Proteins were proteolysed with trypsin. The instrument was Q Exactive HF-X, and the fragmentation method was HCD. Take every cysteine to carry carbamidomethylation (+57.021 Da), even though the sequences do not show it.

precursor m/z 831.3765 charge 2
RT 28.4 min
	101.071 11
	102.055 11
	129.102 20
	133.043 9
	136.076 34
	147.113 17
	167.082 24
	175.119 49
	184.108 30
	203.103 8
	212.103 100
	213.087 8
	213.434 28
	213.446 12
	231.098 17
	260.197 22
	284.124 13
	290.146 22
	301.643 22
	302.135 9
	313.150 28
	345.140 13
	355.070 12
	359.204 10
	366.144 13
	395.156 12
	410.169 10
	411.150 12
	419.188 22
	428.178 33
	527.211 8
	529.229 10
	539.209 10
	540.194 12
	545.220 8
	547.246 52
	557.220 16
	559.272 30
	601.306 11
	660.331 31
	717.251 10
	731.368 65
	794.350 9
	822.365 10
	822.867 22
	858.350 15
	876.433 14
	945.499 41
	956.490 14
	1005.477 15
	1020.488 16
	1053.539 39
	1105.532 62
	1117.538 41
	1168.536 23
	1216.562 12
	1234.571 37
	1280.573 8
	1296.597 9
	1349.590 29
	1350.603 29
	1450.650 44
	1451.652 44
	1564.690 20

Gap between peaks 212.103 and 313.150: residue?
A residue mass of 101.048, that of threonine (T), matches the observed gap of 101.047.

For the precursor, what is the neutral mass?
By the relation M = (m/z − 1.00728) × 2, M is 1660.738 Da.

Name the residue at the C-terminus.
R = arginine.

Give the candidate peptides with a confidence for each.
PNTDECLTAIQEDR - 99%

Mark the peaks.
Imm-Q at 101.071, Imm-E at 102.055, Imm-C(cam) at 133.043, y1+ at 175.119, a2+ at 184.108, b2+ at 212.103, y2+ at 290.146, b3+ at 313.150, b4-H2O+ at 410.169, b4-NH3+ at 411.150, y3+ at 419.188, b4+ at 428.178, b5-H2O+ at 539.209, b5-NH3+ at 540.194, y4+ at 547.246, b5+ at 557.220, y5+ at 660.331, b6+ at 717.251, y6+ at 731.368, precursor-H2O++ at 822.365, precursor-NH3++ at 822.867, y8+ at 945.499, y9+ at 1105.532, y10-H2O+ at 1216.562, y10+ at 1234.571, y11+ at 1349.590, y11+ 13C at 1350.603, y12+ at 1450.650, y12+ 13C at 1451.652, y13+ at 1564.690

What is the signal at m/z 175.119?
That's y1+ at m/z 175.119, in other words the last residue (R), charge 1+.

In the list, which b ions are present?
b2, b3, b4, b5 and b6.

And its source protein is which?
Serotransferrin-B (tf-b, Q6PGT3), residues 59 to 72 (shared; other genes: 1).

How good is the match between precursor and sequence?
The calculated m/z equals 831.3754; accordingly, the error equals +1.3 ppm.